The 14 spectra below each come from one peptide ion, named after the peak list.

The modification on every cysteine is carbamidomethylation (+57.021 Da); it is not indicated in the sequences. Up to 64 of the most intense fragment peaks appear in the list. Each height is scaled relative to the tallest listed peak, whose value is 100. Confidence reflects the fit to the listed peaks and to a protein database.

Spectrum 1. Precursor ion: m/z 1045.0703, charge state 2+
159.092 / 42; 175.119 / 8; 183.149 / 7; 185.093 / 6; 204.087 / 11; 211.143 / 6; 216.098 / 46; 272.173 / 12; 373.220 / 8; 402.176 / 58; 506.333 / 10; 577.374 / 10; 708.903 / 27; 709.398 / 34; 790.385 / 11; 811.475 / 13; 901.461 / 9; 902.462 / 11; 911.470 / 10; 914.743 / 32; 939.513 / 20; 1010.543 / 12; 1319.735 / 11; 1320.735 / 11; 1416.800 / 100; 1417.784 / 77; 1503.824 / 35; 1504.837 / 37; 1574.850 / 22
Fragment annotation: y9 (911.470) | y10 +V (1010.543) | y13 +PLV (1319.735) | y14 +P (1416.800) | y14++ (708.903) | y15 +S (1503.824) | y16 +A (1574.850) | b2 +TN (216.098) | b3 +W (402.176) | internal-PL-CO (183.149) | internal-SP (185.093) | internal-PL (211.143) | internal-PPLVV (506.333) | internal-PPLVVA (577.374) | imm. W (159.092) | y14++ isotope (709.398) | y13 isotope (1320.735) | y15 isotope (1504.837)
What it could be:
#1 TNWLASPPLVVAYALAGSMK (confidence 90%)

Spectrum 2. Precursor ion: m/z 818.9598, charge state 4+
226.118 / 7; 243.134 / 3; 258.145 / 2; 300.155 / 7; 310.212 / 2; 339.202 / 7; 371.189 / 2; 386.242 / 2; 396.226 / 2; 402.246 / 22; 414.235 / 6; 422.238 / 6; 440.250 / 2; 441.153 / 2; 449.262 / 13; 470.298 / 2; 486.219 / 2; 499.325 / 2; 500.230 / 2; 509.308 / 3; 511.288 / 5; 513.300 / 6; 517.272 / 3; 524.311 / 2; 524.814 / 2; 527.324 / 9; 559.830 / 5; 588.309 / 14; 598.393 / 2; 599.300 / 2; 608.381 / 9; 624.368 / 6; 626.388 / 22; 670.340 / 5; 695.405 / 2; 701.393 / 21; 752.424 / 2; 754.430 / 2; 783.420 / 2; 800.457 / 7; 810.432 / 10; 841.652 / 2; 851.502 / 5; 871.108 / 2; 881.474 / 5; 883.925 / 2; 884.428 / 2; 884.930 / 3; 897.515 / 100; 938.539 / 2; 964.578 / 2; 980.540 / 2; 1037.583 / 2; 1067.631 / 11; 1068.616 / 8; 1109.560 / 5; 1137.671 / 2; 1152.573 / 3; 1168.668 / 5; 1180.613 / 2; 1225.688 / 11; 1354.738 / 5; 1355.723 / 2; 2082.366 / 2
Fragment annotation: y4 (402.246) | y5 +D (517.272) | y6 +A (588.309) | y7 +I (701.393) | y8 +V (800.457) | y9 +P (897.515) | y9++ (449.262) | y11 +GI (1067.631) | y12 +T (1168.668) | y13 +G (1225.688) | y14 +E (1354.738) | b5 (470.298) | b6 +G (527.324) | b7 +V (626.388) | b9 +PQ (851.502) | b10 +I (964.578) | y9-H2O++ (440.250) | b6-H2O (509.308) | b7-H2O (608.381) | a6 (499.325) | a7 (598.393) | internal-PQ (226.118) | internal-LE (243.134) | internal-VTG (258.145) | internal-IAD (300.155) | internal-IPV (310.212) | internal-PQI (339.202) | internal-AIAD (371.189) | internal-QITA (414.235) | internal-PQITA (511.288) | internal-PQITAI (624.368)
What it could be:
#1 IVTGVGVPQITAIADAVEALEGTGIPVIADGGIR (confidence 90%)

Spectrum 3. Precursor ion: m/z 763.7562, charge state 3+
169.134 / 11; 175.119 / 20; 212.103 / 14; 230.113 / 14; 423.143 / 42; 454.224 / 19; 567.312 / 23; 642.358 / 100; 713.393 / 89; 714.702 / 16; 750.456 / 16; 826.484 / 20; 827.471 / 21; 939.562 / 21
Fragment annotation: y1 +R (175.119) | y6 (642.358) | y7 +A (713.393) | y8 +I (826.484) | y9 +L (939.562) | b4 (454.224) | b5 +L (567.312) | internal-TQ-H2O (212.103) | internal-TQ (230.113)
What it could be:
#1 (pyro)-QITQLANEEGVIALIAGPDVVR (confidence 90%)

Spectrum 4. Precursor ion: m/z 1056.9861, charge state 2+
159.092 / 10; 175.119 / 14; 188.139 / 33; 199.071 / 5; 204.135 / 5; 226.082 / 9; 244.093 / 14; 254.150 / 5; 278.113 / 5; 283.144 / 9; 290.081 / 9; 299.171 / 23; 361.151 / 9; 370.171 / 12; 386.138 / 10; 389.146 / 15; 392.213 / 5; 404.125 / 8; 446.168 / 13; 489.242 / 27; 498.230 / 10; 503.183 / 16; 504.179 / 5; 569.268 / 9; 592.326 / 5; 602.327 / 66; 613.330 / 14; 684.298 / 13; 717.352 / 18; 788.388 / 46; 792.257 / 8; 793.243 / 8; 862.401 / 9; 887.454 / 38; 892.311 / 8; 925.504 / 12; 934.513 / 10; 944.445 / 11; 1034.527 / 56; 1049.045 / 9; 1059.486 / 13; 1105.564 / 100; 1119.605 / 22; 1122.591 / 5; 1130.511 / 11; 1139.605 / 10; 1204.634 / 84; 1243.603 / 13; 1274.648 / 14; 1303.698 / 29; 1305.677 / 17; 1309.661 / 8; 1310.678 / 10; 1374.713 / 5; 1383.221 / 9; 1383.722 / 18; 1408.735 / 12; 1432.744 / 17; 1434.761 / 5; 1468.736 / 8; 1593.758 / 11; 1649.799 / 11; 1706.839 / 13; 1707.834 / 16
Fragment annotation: y1 +R (175.119) | y4 +GQE (489.242) | y5 +I (602.327) | y6 +D (717.352) | y7 +A (788.388) | y8 +V (887.454) | y9 +F (1034.527) | y10 +A (1105.564) | y11 +V (1204.634) | y12 +V (1303.698) | y13 +E (1432.744) | y15 +GC (1649.799) | b2 +EN (244.093) | b2-H2O (226.082) | b3-H2O (389.146) | b4-H2O (446.168) | b7-H2O (792.257) | b7-NH3 (793.243) | b8-NH3 (892.311) | internal-NY (278.113) | internal-CE (290.081) | internal-IGQ (299.171) | internal-GGCE (404.125)
What it could be:
#1 ENYGGCEVVAFVADIGQER (confidence 99%)

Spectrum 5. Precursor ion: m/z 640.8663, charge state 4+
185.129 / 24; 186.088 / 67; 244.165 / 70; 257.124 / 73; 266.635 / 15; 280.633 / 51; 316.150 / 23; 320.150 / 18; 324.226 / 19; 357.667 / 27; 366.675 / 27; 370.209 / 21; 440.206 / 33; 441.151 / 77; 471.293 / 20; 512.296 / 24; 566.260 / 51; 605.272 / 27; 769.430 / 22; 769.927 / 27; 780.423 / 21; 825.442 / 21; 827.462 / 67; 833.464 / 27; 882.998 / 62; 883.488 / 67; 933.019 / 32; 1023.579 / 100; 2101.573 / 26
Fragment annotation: y2 +PK (244.165) | y7 (827.462) | y9 +PV (1023.579) | y9++ (512.296) | b2 +NA (186.088) | b3 +A (257.124) | b4 +L (370.209) | internal-LPI (324.226)
What it could be:
#1 NAALPILFAALLAEEPVELQNVPK (confidence 90%)

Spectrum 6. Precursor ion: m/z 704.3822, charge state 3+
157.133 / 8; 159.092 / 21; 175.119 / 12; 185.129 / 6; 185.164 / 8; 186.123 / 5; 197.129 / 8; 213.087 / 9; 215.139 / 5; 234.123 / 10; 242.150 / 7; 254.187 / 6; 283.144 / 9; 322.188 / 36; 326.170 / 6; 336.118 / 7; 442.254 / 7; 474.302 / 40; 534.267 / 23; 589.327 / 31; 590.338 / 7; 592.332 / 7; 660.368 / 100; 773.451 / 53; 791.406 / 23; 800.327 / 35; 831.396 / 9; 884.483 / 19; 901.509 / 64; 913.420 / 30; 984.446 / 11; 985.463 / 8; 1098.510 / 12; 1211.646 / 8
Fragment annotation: y1 +R (175.119) | y4 +SLV (474.302) | y5 +D (589.327) | y6 +A (660.368) | y7 +I (773.451) | y8 +Q (901.509) | b2 +IA (185.129) | b9 (984.446) | y8-NH3 (884.483) | y8-H2O++ (442.254) | a2 (157.133) | a3 (254.187) | internal-PD (213.087) | internal-IQ (242.150) | internal-PDL (326.170)
What it could be:
#1 IAPDLSEEELIQIADSLVR (confidence 90%)

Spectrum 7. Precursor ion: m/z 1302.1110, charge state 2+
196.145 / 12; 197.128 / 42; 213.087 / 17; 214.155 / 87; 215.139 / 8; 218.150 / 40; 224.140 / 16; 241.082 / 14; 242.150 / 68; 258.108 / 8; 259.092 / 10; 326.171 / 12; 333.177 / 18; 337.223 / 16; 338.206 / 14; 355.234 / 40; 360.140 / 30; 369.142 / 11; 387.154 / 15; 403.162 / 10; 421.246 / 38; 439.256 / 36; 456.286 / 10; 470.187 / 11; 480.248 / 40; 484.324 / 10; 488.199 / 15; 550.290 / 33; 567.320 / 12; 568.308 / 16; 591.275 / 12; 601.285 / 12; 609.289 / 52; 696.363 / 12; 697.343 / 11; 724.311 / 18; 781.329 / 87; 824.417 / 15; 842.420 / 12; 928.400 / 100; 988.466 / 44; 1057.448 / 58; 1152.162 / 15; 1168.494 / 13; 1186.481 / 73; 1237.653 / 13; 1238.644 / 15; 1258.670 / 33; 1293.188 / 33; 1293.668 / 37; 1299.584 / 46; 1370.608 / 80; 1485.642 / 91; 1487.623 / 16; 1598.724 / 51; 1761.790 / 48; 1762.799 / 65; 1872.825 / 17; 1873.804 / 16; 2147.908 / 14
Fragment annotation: y2 +AK (218.150) | y3 +D (333.177) | y4 +F (480.248) | y5 +E (609.289) | y6 +D (724.311) | y7 +G (781.329) | y8 +F (928.400) | y9 +E (1057.448) | y10 +E (1186.481) | y11 +L (1299.584) | y12 +A (1370.608) | y13 +D (1485.642) | y14 +L (1598.724) | y15 +Y (1761.790) | y18 +EEQ (2147.908) | b2 +QI (242.150) | b3 +L (355.234) | b4 +T (456.286) | b7 +EEQ (842.420) | y5-H2O (591.275) | y10-H2O (1168.494) | y16-NH3 (1872.825) | b2-H2O (224.140) | b3-H2O (337.223) | b3-NH3 (338.206) | b4-NH3 (439.256) | b5-H2O (567.320) | b5-NH3 (568.308) | b6-H2O (696.363) | b6-NH3 (697.343) | b7-H2O (824.417) | b8-NH3 (988.466) | a2 (214.155) | internal-LT-H2O (197.128) | internal-LT (215.139) | internal-EE-H2O (241.082) | internal-EQ (258.108) | internal-EE (259.092) | internal-TEE (360.140) | internal-EEQ-H2O (369.142) | internal-EEQ (387.154) | internal-TEEQ (488.199) | y15 isotope (1762.799)
What it could be:
#1 QILTEEQYLDALEEFGDEFDAK (confidence 99%)

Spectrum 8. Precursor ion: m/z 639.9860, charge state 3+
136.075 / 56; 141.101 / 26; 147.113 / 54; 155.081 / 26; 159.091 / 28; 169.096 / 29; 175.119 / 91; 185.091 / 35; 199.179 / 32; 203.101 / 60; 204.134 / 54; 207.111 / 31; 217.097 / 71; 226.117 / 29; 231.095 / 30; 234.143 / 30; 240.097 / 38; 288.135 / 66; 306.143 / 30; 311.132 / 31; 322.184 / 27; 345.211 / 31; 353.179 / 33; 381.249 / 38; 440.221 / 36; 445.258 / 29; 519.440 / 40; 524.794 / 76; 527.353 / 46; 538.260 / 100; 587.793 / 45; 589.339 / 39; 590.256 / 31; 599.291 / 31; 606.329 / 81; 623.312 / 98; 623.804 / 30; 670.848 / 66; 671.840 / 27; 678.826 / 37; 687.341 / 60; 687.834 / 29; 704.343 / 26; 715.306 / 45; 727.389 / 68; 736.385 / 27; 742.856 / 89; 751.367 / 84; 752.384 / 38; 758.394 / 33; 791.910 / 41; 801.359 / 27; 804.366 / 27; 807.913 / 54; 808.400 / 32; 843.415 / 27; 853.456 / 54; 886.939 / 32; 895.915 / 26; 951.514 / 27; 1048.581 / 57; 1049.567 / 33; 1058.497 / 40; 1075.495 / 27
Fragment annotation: y1 +K (147.113) | y2 +G (204.134) | y7 (853.456) | y10++ +SEQ (599.291) | b13++ (801.359) | imm. Y (136.075)
What it could be:
#1 KYEGDKSEQFQFNIGK (confidence 90%)

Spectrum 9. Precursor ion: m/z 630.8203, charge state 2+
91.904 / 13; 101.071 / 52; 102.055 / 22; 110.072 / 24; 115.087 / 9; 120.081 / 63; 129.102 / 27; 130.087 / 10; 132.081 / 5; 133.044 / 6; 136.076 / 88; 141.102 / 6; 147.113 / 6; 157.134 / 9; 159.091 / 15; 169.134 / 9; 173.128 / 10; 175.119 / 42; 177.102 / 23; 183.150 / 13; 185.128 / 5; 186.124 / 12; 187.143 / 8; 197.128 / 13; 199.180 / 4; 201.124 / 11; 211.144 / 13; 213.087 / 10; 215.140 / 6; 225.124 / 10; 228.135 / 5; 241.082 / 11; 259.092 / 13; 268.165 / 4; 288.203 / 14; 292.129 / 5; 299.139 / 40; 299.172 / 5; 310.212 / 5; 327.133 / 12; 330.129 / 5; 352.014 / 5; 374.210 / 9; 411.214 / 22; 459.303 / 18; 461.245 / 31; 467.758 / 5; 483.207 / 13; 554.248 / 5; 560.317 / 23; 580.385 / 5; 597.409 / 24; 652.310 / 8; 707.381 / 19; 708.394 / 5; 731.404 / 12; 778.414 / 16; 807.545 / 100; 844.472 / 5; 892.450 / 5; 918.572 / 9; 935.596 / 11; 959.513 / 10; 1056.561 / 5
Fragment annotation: y1 +R (175.119) | y3 +AQ (374.210) | y4 +S (461.245) | y5 +V (560.317) | y6 +F (707.381) | y7 +A (778.414) | b2 +(pyro)-QL (225.124) | b4 +EE (483.207) | b5 +A (554.248) | a2 (197.128) | internal-EEA (330.129) | imm. Q (101.071) | imm. E (102.055) | imm. F (120.081)
What it could be:
#1 (pyro)-QLEEAFVSAQR (confidence 90%)

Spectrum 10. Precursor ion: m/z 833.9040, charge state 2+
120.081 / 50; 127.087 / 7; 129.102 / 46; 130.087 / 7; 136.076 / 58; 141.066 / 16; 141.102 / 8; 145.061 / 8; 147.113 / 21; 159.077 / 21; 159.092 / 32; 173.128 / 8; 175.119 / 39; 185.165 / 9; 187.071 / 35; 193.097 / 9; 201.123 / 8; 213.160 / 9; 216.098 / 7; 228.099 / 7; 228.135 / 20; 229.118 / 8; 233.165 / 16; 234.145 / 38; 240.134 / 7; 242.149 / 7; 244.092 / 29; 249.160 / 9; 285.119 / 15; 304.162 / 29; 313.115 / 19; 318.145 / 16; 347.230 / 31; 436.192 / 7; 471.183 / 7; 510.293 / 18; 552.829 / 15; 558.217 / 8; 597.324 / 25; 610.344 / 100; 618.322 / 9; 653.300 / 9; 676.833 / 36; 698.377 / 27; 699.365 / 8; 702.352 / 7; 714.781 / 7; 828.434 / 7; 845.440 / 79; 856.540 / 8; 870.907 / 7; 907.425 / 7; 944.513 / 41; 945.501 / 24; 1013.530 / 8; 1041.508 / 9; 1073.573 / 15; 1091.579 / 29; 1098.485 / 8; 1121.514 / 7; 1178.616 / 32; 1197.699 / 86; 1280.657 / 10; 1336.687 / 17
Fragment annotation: y1 +K (147.113) | y2 +S (234.145) | y3 +L (347.230) | y4 +Y (510.293) | y5 +S (597.324) | y6 +T (698.377) | y7 +F (845.440) | y8 +V (944.513) | y9 +F (1091.579) | y10 +S (1178.616) | y12 +GT (1336.687) | b2 +AD (187.071) | b3 +G (244.092) | y1-H2O (129.102) | y1-NH3 (130.087) | y9-H2O (1073.573) | b4-H2O (313.115) | b6-H2O (471.183) | b7-H2O (558.217) | a2 (159.077) | a3 (216.098) | internal-GS (145.061) | internal-LS-CO (173.128) | internal-LS (201.123) | imm. F (120.081) | imm. Y (136.076)
What it could be:
#1 ADGSGTSFVFTSYLSK (confidence 99%)

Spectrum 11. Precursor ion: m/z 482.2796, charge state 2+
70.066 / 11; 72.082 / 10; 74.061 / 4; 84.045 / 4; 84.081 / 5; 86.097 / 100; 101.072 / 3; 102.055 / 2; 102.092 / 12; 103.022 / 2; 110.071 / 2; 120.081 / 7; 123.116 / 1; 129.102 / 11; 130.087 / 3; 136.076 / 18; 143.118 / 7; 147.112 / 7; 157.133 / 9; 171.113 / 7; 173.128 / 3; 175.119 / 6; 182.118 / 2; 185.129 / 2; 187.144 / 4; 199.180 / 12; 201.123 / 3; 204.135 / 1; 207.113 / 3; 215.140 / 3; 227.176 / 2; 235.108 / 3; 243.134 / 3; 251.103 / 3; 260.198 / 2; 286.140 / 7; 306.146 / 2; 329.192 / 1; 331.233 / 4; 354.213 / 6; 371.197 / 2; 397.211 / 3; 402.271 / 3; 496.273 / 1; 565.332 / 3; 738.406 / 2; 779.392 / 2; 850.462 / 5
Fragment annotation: y1 +K (147.112) | y2 +L (260.198) | y3 +A (331.233) | y4 +A (402.271) | y5 +Y (565.332) | y8 +GDL (850.462) | b2 +LG (171.113) | b3 +D (286.140) | y1-H2O (129.102) | y1-NH3 (130.087) | a2 (143.118) | internal-AL-CO (157.133) | internal-AL (185.129) | internal-YA-CO (207.113) | internal-YA (235.108) | internal-YAA (306.146) | imm. K-NH3 (84.081) | imm. L/I (86.097) | imm. Y (136.076)
What it could be:
#1 LGDLYAALK (confidence 99%)

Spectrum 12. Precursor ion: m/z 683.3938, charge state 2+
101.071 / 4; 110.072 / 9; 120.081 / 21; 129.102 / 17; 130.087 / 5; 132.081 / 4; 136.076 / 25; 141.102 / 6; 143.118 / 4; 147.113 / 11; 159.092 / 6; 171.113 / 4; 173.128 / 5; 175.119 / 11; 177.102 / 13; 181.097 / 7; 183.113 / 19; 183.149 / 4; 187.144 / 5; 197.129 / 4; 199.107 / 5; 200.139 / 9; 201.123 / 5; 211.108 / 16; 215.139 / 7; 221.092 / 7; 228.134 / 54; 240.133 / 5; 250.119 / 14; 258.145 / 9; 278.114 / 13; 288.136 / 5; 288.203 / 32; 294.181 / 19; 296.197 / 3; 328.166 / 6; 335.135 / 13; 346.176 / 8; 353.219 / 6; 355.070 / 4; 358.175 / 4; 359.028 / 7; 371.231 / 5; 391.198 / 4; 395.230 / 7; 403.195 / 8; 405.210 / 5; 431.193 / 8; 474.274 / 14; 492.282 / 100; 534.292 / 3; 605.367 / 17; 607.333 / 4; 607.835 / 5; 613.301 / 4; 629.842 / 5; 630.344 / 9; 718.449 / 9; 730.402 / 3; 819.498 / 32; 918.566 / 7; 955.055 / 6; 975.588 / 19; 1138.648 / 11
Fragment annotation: y1 +K (147.113) | y2 +F (294.181) | y3 +T (395.230) | y4 +P (492.282) | y5 +L (605.367) | y6 +L (718.449) | y7 +T (819.498) | y8 +V (918.566) | y9 +G (975.588) | y10 +Y (1138.648) | b2 +IN (228.134) | b3 +Y (391.198) | y1-H2O (129.102) | y1-NH3 (130.087) | y4-H2O (474.274) | b2-NH3 (211.108) | b4-NH3 (431.193) | a2 (200.139) | internal-PT-CO (171.113) | internal-VT-CO (173.128) | internal-PT-H2O (181.097) | internal-VT-H2O (183.113) | internal-TL-CO (187.144) | internal-TL-H2O (197.129) | internal-PT (199.107) | internal-VT (201.123) | internal-TL (215.139) | internal-YG (221.092) | internal-GVT-H2O (240.133) | internal-NY-CO (250.119) | internal-GVT (258.145) | internal-NY (278.114) | internal-PTF-H2O (328.166) | internal-NYG (335.135) | internal-PTF (346.176) | internal-GVTL (371.231) | imm. F (120.081) | imm. Y (136.076)
What it could be:
#1 INYGVTLLPTFK (confidence 99%)

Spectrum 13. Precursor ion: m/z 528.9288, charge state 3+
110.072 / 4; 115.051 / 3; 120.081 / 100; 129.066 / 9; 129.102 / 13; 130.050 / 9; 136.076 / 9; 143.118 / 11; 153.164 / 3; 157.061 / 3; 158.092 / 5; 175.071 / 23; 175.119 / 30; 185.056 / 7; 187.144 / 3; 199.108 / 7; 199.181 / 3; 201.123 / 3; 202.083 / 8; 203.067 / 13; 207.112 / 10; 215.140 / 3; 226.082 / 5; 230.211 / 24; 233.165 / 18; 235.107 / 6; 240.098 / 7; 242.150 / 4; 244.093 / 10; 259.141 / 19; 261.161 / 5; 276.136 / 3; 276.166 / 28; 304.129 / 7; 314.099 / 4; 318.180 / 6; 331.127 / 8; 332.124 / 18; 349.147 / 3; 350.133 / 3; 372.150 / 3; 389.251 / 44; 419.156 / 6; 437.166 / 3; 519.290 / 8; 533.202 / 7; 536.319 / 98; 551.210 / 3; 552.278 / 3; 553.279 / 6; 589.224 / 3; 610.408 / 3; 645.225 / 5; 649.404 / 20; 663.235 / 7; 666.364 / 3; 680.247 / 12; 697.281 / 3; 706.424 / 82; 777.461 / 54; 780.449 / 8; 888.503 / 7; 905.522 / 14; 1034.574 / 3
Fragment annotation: y1 +R (175.119) | y2 +T (276.166) | y3 +I (389.251) | y4 +F (536.319) | y5 +L (649.404) | y6 +G (706.424) | y7 +A (777.461) | y8 +Q (905.522) | b2 +DS (203.067) | b3 +F (350.133) | b4 +S (437.166) | b5 +N (551.210) | b6 +E (680.247) | y1-NH3 (158.092) | y2-NH3 (259.141) | y4-NH3 (519.290) | b2-H2O (185.056) | b3-H2O (332.124) | b4-H2O (419.156) | b5-H2O (533.202) | a2 (175.071) | internal-AG (129.066) | internal-IT-CO (187.144) | internal-SN (202.083) | internal-SF-CO (207.112) | internal-IT (215.140) | internal-NE-H2O (226.082) | internal-LF-CO (233.165) | internal-SF (235.107) | internal-AGL (242.150) | internal-NE (244.093) | internal-LF (261.161) | internal-GLF (318.180) | internal-SNE (331.127) | internal-NEQ (372.150) | imm. F (120.081)
What it could be:
#1 DSFSNEQAGLFITR (confidence 99%)

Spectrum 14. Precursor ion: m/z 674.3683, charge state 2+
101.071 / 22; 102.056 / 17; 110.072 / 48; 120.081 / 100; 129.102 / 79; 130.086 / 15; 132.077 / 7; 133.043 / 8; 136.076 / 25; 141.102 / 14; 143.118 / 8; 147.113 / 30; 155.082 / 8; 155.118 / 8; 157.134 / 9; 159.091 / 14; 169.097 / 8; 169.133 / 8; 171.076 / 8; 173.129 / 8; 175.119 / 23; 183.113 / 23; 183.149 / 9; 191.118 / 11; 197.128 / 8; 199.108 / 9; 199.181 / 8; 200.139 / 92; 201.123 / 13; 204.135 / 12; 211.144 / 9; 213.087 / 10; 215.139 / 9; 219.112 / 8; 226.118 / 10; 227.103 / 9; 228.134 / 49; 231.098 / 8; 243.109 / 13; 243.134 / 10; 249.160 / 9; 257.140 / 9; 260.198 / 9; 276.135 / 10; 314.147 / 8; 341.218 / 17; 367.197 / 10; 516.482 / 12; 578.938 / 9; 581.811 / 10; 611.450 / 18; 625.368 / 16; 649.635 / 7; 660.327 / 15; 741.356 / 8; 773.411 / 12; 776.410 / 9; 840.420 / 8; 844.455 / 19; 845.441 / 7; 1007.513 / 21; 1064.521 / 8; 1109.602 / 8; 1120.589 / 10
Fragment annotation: y1 +K (147.113) | y6 (660.327) | y7 +I (773.411) | y8 +A (844.455) | y9 +Y (1007.513) | y10 +I (1120.589) | b2 +NI (228.134) | b3 +I (341.218) | y1-H2O (129.102) | y1-NH3 (130.086) | a2 (200.139) | internal-NQA (314.147) | imm. Q (101.071) | imm. E (102.056) | imm. Y (136.076)
What it could be:
#1 NIIYAINQAAEK (confidence 99%)

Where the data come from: Cleavage enzyme: trypsin. Mass spectrometer: Q Exactive HF. Fragmentation method: HCD.